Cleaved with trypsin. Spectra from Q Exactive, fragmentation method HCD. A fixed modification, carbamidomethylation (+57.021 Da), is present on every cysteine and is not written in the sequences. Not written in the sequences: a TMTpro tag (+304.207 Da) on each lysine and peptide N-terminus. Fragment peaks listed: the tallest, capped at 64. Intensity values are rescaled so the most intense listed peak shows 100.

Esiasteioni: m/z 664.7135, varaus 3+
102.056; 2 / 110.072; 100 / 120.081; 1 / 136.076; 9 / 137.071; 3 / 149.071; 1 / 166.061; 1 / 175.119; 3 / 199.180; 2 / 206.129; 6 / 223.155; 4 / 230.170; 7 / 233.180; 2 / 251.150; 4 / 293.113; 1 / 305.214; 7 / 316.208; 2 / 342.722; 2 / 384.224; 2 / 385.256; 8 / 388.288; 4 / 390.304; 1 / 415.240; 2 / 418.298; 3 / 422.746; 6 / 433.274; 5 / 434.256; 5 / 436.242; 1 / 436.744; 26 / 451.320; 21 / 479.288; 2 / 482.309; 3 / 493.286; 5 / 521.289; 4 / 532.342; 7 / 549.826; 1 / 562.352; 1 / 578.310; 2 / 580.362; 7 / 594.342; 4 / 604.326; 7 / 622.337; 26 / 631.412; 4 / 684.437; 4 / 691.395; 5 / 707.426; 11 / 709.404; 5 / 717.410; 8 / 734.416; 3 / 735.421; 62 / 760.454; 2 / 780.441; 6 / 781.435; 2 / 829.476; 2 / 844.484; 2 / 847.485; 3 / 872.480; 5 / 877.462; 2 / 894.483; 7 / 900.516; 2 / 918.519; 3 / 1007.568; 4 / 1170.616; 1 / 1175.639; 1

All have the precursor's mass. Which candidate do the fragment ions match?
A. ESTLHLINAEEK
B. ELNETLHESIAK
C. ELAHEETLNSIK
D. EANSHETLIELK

ESTLHLINAEEK, choice A. Ion matches (b and y): 14 for A, 2 for B, 2 for C and 2 for D.

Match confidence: firm, 99%
Identified fragments:
m/z 102.056: immonium E
m/z 110.072: immonium H
m/z 223.155: int. LH-CO
m/z 251.150: int. LH
m/z 305.214: whole tag
m/z 434.256: b1
m/z 436.744: b5 2+
m/z 451.320: y1
m/z 493.286: b6 2+
m/z 521.289: b2
m/z 549.826: b7 2+
m/z 562.352: y2-H2O
m/z 580.362: y2
m/z 594.342: a3
m/z 604.326: b3-H2O
m/z 622.337: b3
m/z 691.395: y3-H2O
m/z 707.426: a4
m/z 709.404: y3
m/z 717.410: b4-H2O
m/z 735.421: b4
m/z 780.441: y4
m/z 844.484: a5
m/z 872.480: b5
m/z 877.462: y5-NH3
m/z 894.483: y5
m/z 1007.568: y6